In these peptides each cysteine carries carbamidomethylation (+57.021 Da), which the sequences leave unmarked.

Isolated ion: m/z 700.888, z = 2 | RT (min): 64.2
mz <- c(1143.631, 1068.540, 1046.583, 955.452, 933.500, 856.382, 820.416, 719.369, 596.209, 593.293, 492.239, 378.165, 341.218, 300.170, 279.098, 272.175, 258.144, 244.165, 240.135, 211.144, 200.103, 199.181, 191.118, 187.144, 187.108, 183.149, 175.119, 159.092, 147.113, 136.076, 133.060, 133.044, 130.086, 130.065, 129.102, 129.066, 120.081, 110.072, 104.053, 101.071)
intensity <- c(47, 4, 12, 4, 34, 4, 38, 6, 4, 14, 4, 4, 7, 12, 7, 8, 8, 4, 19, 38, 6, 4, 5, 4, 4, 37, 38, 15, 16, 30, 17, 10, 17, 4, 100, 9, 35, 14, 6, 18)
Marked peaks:
ion	m/z
imm. M	104.053
imm. W	159.092
y1	175.119
b2-H2O	240.135
b2	258.144
y3	492.239
y5	719.369
y6	820.416
y7	933.500
y8	1046.583
y9	1143.631
Potential peptides: {"KEPLITNIMWR": "99%"}
Molecular formula: C64H105N17O16S; Theoretical neutral mass: 1399.7646 Da; Intensity explained: 34%; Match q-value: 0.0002; Precursor neutral mass: 1399.761 Da; Residues whose order the peaks leave open: K1-E2, N7-I8, M9-W10

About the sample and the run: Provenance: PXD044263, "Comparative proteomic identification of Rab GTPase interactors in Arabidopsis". Origin (species): Arabidopsis thaliana. Digestion: trypsin. MS used: Q Exactive.